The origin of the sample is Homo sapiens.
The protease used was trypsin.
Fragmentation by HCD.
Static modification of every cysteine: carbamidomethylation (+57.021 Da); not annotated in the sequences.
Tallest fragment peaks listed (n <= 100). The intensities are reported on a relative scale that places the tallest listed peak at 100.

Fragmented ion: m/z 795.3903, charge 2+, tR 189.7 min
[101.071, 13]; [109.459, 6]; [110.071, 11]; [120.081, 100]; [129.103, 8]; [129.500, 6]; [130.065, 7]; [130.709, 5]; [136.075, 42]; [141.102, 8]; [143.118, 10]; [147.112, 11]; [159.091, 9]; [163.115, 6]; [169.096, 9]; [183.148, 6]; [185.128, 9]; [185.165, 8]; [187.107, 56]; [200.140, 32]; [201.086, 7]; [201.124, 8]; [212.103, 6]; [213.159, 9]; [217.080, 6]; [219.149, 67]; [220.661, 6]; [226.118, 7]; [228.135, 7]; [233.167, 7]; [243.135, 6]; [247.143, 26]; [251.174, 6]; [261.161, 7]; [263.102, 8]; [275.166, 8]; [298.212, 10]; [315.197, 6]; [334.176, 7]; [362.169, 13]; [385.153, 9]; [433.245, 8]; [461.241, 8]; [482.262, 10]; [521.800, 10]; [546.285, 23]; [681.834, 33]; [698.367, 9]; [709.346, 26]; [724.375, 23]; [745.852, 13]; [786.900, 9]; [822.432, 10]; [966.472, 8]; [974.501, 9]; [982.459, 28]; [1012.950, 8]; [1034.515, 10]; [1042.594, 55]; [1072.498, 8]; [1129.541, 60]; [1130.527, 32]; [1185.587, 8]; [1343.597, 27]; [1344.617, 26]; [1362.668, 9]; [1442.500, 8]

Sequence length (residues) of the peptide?
Its length is 13 residues.

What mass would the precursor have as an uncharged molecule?
Result 1588.766 Da; calc: (m/z − 1.00728) × 2.

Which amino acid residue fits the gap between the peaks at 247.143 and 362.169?
The difference is 115.026, which corresponds to asparagine (N) with deamidation, residue mass 115.027.

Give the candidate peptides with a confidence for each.
VFN[Deamidated]VFCLYGNVEK (prob. 99%)

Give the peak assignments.
F immonium (120.081); y1-H2O (129.103); Y immonium (136.075); y1 (147.112); a2 (219.149); b2 (247.143); int. FN[Deamidated] (263.102); a3 (334.176); b3 (362.169); a4 (433.245); b4 (461.241); y5 (546.285); y6 (709.346); y12++ (745.852); y7 (822.432); y8 (982.459); y9 (1129.541)

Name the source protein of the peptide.
Heterogeneous nuclear ribonucleoprotein L (HNRNPL, P14866), residues 399 to 411.

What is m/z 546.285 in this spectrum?
The peak at m/z 546.285 comes from y5, that is, the last 5 residues (GNVEK), charge 1+.